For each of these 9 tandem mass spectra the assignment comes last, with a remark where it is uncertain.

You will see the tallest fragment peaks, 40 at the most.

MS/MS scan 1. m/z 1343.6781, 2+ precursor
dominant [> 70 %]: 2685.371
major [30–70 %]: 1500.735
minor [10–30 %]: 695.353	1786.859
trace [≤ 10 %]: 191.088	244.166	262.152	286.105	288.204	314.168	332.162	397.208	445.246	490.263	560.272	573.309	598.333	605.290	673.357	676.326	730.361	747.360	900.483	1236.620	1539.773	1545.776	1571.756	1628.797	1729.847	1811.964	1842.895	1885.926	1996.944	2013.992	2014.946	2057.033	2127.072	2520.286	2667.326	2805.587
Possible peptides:
#1 DLPAYIQVGTGAPGTQEQLAADLDSR, probability 0.99
Explained intensity: 40%
Peak assignments:
* 262.152 = y2
* 490.263 = y4
* 605.290 = y5
* 676.326 = y6
* 747.360 = y7
* 1500.735 = y14
* 1571.756 = y15
* 1628.797 = y16
* 1729.847 = y17
* 1786.859 = y18
* 1885.926 = y19
* 2013.992 = y20
* 2127.072 = y21
* 397.208 = b4
* 560.272 = b5
* 673.357 = b6
* 900.483 = b8
* 1996.944 = y20-NH3
* 332.162 = int. PAY
* 445.246 = int. LPAY

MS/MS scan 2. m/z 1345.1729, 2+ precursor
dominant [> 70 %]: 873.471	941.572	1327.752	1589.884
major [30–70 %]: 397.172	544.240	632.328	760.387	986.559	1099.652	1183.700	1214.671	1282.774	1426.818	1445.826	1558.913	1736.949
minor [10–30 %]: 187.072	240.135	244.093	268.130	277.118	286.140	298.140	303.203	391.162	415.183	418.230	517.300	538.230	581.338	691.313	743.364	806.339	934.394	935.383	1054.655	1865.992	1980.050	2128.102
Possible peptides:
#1 EGVEFFNEFYVLDLLLQDVDGVK at M+1, probability 0.95
Explained intensity: 72%
Peak assignments:
* 303.203 = y3
* 418.230 = y4
* 517.300 = y5
* 632.328 = y6
* 760.387 = y7
* 873.471 = y8
* 986.559 = y9
* 1214.671 = y11
* 1327.752 = y12
* 1426.818 = y13
* 1589.884 = y14
* 1736.949 = y15
* 1865.992 = y16
* 1980.050 = y17
* 187.072 = b2
* 286.140 = b3
* 415.183 = b4
* 743.364 = y7-NH3
* 268.130 = b3-H2O
* 397.172 = b4-H2O
* 544.240 = b5-H2O
* 691.313 = b6-H2O
* 806.339 = b7-NH3
* 934.394 = b8-H2O
* 935.383 = b8-NH3
* 244.093 = int. NE
* 277.118 = int. EF
* 391.162 = int. FNE
* 538.230 = int. EFFN

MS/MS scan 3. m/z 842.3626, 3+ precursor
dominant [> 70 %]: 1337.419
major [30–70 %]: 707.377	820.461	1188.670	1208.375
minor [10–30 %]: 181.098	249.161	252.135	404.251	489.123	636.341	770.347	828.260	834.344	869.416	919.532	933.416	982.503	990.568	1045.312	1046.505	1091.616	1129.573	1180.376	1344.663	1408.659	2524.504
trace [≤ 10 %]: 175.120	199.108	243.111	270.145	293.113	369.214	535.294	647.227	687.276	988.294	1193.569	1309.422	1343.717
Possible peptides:
#1 C(+39.99)ANC(+57.02)MAHC(+57.02)GYEPTAVLATMGSLK, probability 0.70
Peak assignments:
* 404.251 = y4
* 535.294 = y5
* 636.341 = y6
* 707.377 = y7
* 820.461 = y8
* 919.532 = y9
* 990.568 = y10
* 1091.616 = y11
* 1188.670 = y12
* 489.123 = b4
* 828.260 = b7
* 988.294 = b8
* 1045.312 = b9
* 1208.375 = b10
* 1337.419 = b11
* 1180.376 = a10
* 1309.422 = a11
* 181.098 = int. PT-H2O
* 199.108 = int. PT
* 252.135 = int. PTA-H2O
* 270.145 = int. PTA
* 293.113 = int. YE
* 369.214 = int. PTAV

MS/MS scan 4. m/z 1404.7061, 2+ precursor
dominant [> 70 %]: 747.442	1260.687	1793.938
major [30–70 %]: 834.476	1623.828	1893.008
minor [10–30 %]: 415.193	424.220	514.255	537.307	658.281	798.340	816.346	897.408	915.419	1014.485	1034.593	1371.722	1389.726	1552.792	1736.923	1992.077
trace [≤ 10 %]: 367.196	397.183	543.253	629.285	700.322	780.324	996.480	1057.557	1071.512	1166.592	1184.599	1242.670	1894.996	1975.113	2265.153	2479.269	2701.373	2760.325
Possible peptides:
#1 SGAAGAQDSAVVGIAYEPESLSPLLGYGK at M+1, probability 0.99
Explained intensity: 92%
Peak assignments:
* 367.196 = y3
* 424.220 = y4
* 537.307 = y5
* 747.442 = y7
* 834.476 = y8
* 1034.593 = y10
* 1260.687 = y12
* 1389.726 = y13
* 1552.792 = y14
* 1623.828 = y15
* 1736.923 = y16
* 1793.938 = y17
* 1893.008 = y18
* 1992.077 = y19
* 2265.153 = y22
* 415.193 = b6
* 543.253 = b7
* 658.281 = b8
* 816.346 = b10
* 915.419 = b11
* 1014.485 = b12
* 1071.512 = b13
* 1184.599 = b14
* 1242.670 = y12-H2O
* 1371.722 = y13-H2O
* 397.183 = b6-H2O
* 798.340 = b10-H2O
* 897.408 = b11-H2O
* 996.480 = b12-H2O
* 1166.592 = b14-H2O
* 514.255 = int. PESLS

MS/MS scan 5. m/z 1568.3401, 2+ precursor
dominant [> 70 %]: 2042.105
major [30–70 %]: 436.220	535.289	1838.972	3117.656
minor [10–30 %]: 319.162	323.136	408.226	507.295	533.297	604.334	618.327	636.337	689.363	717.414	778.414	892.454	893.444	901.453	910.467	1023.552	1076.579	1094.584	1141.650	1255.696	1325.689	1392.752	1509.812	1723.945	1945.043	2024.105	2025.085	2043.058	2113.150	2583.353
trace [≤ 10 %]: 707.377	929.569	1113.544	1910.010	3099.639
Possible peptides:
#1 QGPGLVTAADIAPPAGVEVHNPDLVLATLN(+0.98)GK, probability 0.80
Peak assignments:
* 319.162 = y3
* 533.297 = y5
* 604.334 = y6
* 717.414 = y7
* 929.569 = y9
* 1141.650 = y11
* 1255.696 = y12
* 1392.752 = y13
* 1945.043 = y19
* 2042.105 = y20
* 2113.150 = y21
* 910.467 = b10
* 1023.552 = b11
* 1094.584 = b12
* 2024.105 = y20-H2O
* 2025.085 = y20-NH3
* 323.136 = b4-NH3
* 436.220 = b5-NH3
* 535.289 = b6-NH3
* 636.337 = b7-NH3
* 707.377 = b8-NH3
* 778.414 = b9-NH3
* 892.454 = b10-H2O
* 893.444 = b10-NH3
* 1076.579 = b12-H2O

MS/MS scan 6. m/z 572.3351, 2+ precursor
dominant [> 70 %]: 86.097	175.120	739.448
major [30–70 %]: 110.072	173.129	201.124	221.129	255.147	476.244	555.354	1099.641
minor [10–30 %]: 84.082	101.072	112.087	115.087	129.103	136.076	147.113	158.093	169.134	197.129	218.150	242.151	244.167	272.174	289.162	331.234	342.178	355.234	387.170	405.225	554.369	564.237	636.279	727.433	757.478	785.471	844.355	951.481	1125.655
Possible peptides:
#1 TFRPLAVPSR, probability 0.60
Peak assignments:
* 175.120 = y1
* 739.448 = y7
* 405.225 = b3
* 785.471 = b7
* 158.093 = y1-NH3
* 342.178 = y3-NH3
* 221.129 = a2
* 86.097 = immonium L/I
* 112.087 = immonium R-NH3

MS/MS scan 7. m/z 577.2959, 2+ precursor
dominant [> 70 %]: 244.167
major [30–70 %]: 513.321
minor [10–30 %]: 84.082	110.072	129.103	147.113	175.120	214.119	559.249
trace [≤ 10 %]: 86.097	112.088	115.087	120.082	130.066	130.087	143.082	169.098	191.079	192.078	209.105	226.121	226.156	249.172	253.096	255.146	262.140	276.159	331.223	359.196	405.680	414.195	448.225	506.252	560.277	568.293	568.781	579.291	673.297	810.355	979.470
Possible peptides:
#1 AAALHDDERR, probability 0.90
Explained intensity: 31%
Peak assignments:
* 175.120 = y1
* 331.223 = y2
* 414.195 = y6 2+
* 506.252 = y8 2+
* 143.082 = b2
* 214.119 = b3
* 579.291 = b6
* 979.470 = b9
* 673.297 = y5-NH3
* 810.355 = y6-NH3
* 405.680 = y6-NH3 2+
* 115.087 = a2
* 568.293 = precursor-H2O 2+
* 568.781 = precursor-NH3 2+
* 86.097 = immonium L/I
* 110.072 = immonium H
* 112.088 = immonium R-NH3

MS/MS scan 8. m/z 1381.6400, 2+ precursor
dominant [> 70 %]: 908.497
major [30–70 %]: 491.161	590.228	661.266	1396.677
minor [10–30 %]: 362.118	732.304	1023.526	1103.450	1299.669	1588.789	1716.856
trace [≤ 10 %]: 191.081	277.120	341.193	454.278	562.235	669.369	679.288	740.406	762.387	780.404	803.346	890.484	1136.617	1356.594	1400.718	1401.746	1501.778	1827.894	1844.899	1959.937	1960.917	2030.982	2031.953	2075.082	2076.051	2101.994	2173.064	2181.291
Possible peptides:
#1 C(+39.99)AFEVAAADQGASTTYLDPAASQIGHK, probability 0.70
Peak assignments:
* 341.193 = y3
* 454.278 = y4
* 669.369 = y6
* 740.406 = y7
* 908.497 = y9
* 1023.526 = y10
* 1136.617 = y11
* 1299.669 = y12
* 1400.718 = y13
* 1501.778 = y14
* 1588.789 = y15
* 1716.856 = y17
* 1844.899 = y18
* 1959.937 = y19
* 2030.982 = y20
* 2101.994 = y21
* 2173.064 = y22
* 362.118 = b3
* 491.161 = b4
* 590.228 = b5
* 661.266 = b6
* 732.304 = b7
* 803.346 = b8
* 1103.450 = b11
* 890.484 = y9-H2O
* 1827.894 = y18-NH3
* 562.235 = a5
* 277.120 = int. FE

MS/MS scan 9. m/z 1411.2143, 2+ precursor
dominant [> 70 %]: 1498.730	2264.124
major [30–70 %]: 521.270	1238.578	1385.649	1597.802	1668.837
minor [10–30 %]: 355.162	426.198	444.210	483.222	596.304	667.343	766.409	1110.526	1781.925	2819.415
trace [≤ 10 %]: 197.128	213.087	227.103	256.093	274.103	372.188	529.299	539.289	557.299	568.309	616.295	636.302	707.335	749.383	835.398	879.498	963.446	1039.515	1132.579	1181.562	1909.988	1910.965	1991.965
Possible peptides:
#1 DTGIGIPEQQLAVIFGAFQQADGTTSR at M+1, probability 0.99
Explained intensity: 88%
Peak assignments:
* 521.270 = y5
* 636.302 = y6
* 707.335 = y7
* 835.398 = y8
* 963.446 = y9
* 1110.526 = y10
* 1181.562 = y11
* 1238.578 = y12
* 1385.649 = y13
* 1498.730 = y14
* 1597.802 = y15
* 1668.837 = y16
* 1781.925 = y17
* 1909.988 = y18
* 2264.124 = y21
* 1132.579 = y21 2+
* 274.103 = b3
* 444.210 = b5
* 557.299 = b6
* 1039.515 = b10
* 256.093 = b3-H2O
* 426.198 = b5-H2O
* 539.289 = b6-H2O
* 529.299 = a6
* 227.103 = int. PE
* 355.162 = int. PEQ
* 483.222 = int. PEQQ
* 596.304 = int. PEQQL
* 667.343 = int. PEQQLA

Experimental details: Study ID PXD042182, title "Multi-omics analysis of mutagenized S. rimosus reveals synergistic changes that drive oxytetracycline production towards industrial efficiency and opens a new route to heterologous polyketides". The analysed material came from Streptomyces rimosus subsp. rimosus. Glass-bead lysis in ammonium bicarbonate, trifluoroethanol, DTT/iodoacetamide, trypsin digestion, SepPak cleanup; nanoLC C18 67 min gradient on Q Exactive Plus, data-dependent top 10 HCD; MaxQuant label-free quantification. Proteins were digested with trypsin. Fragment m/z values are singly charged equivalents where a charge could be assigned, and as recorded otherwise.